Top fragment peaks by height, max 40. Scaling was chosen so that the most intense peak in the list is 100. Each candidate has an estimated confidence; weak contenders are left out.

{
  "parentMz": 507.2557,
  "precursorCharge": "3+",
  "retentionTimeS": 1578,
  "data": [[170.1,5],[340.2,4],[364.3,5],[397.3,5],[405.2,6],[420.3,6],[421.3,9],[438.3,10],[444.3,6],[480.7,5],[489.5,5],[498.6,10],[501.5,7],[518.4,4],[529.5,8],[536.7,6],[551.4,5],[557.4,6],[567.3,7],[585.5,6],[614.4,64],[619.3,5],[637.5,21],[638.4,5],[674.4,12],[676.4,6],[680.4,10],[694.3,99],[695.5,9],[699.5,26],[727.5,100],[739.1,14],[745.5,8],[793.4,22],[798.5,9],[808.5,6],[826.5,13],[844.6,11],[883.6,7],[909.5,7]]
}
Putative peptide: RGETLGLVGESGC[Carbamidomethyl]GK, near certain, 99%
Mods: carbamidomethylation on C13 | Formula: C61H106N20O23S | Monoisotopic mass: 1518.7460 Da | Mass error: -0.5 ppm | Intensity explained: 71% | Measured neutral mass: 1518.745 Da
Annotation: {"421.3": "y4", "637.5": "y6", "694.3": "y7", "793.4": "y8", "397.3": "y8^2+", "444.3": "b4", "557.4": "b5", "614.4": "b6", "727.5": "b7", "826.5": "b8", "883.6": "b9", "619.3": "y6-18", "676.4": "y7-18", "699.5": "a7", "798.5": "a8", "638.4": "y6 M+1", "695.5": "y7 M+1"}

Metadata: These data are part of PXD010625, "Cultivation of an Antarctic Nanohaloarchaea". Sample details: run type: fraction series; organism: Candidatus Nanohaloarchaeum antarcticus with Halorubrum lacusprofundi (enrichment co-culture); material: cells (whole cell protein extract); extract: SDS-PAGE gel slice, in-gel trypsin digest; fraction: gel slice 52-95 kDa. The digest was prepared with trypsin. The data come from Orbitrap Fusion Lumos. Low-resolution MS/MS; allow 0.5 m/z on fragment masses.